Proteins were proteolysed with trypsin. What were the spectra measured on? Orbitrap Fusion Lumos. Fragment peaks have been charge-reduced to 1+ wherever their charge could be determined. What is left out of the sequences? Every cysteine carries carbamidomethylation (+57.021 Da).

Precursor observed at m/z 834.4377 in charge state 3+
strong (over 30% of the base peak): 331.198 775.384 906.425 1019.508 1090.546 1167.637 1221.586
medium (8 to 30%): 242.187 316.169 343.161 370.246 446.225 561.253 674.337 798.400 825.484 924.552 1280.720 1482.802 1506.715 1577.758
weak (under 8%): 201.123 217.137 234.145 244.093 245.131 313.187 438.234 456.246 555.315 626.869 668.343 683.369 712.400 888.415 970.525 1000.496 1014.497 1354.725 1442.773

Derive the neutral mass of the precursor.
Computed: 2500.291 Da. Method: (m/z − 1.00728) × 3.

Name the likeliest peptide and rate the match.
LKQPGSTIVAGDIMAIMTLDDPSK
Confidence: near certain

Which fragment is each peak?
234.145 (y2), 331.198 (y3), 446.225 (y4), 561.253 (y5), 674.337 (y6), 775.384 (y7), 906.425 (y8), 1019.508 (y9), 1090.546 (y10), 1221.586 (y11), 1506.715 (y14), 1577.758 (y15), 242.187 (b2), 370.246 (b3), 712.400 (b7), 825.484 (b8), 924.552 (b9), 1167.637 (b12), 1280.720 (b13), 1482.802 (b15), 313.187 (y3-H2O), 888.415 (y8-H2O), 217.137 (IM-CO internal), 244.093 (AGD internal), 245.131 (IM internal), 316.169 (IMA internal), 343.161 (PGST internal), 456.246 (PGSTI internal), 555.315 (PGSTIV internal)

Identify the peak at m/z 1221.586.
That peak, m/z 1221.586, is y11: the last 11 residues (MAIMTLDDPSK), charge 1+.

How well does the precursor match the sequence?
By calculation the m/z is 834.4378, which means an error of -0.2 ppm.

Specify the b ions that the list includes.
b2, b3, b7, b8, b9, b12, b13 and b15.